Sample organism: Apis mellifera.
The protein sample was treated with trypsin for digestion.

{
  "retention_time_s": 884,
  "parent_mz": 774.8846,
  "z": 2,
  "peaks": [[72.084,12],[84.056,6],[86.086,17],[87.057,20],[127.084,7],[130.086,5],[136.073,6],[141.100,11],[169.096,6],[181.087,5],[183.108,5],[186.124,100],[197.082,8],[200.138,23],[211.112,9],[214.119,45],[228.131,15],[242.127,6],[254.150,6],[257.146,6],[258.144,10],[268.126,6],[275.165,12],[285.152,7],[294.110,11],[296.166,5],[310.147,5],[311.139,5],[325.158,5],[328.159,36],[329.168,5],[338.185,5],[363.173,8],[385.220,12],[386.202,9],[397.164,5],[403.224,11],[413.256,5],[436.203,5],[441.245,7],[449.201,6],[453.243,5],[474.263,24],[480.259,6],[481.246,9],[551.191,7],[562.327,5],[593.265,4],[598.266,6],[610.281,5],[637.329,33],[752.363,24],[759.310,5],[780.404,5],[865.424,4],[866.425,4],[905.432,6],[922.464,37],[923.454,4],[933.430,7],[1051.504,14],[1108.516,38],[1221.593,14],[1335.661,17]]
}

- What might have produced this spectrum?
  NVNLGEGIDYAQQK [0.99]

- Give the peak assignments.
  72.084 = immonium V | 87.057 = a1 | 130.086 = y1-NH3 | 136.073 = immonium Y | 186.124 = a2 | 200.138 = internal NL-CO | 214.119 = b2 | 228.131 = internal NL | 258.144 = y2-NH3 | 275.165 = y2 | 285.152 = internal NLG | 310.147 = b3-H2O | 311.139 = b3-NH3 | 328.159 = b3 | 329.168 = b3 M+1 | 385.220 = y3-H2O | 386.202 = y3-NH3 | 403.224 = y3 | 441.245 = b4 | 449.201 = internal GIDY | 474.263 = y4 | 480.259 = b5-H2O | 481.246 = b5-NH3 | 610.281 = b6-NH3 | 637.329 = y5 | 752.363 = y6 | 780.404 = b8-NH3 | 865.424 = y7 | 866.425 = y7 M+1 | 905.432 = y8-NH3 | 922.464 = y8 | 923.454 = y8 M+1 | 1051.504 = y9 | 1108.516 = y10 | 1221.593 = y11 | 1335.661 = y12

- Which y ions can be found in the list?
  y2, y3, y4, y5, y6, y7, y8, y9, y10, y11 and y12.